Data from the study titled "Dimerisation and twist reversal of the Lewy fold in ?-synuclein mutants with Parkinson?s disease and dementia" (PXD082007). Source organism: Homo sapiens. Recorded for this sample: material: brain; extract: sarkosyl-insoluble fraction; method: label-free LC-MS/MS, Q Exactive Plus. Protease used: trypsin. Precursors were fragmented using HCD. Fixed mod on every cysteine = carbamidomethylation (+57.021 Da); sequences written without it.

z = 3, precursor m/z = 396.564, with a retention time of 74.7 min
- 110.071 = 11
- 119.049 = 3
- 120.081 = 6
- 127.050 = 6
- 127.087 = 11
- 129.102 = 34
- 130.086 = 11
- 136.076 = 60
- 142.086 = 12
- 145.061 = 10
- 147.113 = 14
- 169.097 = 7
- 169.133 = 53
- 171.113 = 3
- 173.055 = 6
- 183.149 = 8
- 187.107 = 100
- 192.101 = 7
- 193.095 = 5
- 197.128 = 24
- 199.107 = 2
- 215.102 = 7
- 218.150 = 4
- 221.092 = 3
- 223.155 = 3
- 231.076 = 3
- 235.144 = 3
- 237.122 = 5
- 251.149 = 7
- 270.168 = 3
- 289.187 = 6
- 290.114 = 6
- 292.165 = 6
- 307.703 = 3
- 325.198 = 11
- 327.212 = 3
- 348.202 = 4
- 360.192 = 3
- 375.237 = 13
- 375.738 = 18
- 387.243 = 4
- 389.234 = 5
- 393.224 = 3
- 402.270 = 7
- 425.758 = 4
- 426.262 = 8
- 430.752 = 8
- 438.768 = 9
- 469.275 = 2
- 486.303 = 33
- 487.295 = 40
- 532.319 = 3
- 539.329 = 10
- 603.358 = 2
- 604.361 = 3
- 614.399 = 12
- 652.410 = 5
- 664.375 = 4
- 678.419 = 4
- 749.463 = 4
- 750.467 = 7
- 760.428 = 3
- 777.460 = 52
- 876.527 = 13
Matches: {"DVPVYKPRTL": "99%"}
Formula: C55H90N14O15
Monoisotopic mass: 1186.6710 Da
Backbone bonds with an ion: 5 of 9
Protein: Choline dehydrogenase, mitochondrial (CHDH, Q8NE62)
Taxon: Homo sapiens
What each peak is:
* 136.076 = Imm-Y
* 169.133 = int. VP-CO
* 187.107 = a2
* 197.128 = int. VP
* 215.102 = b2
* 235.144 = y4-NH3 2+
* 292.165 = int. YK
* 307.703 = y5 2+
* 325.198 = y8 3+
* 360.192 = int. PVY
* 389.234 = y6 2+
* 438.768 = y7 2+
* 469.275 = y4-NH3
* 486.303 = y4
* 487.295 = y8 2+
* 614.399 = y5
* 760.428 = y6-NH3
* 777.460 = y6
* 876.527 = y7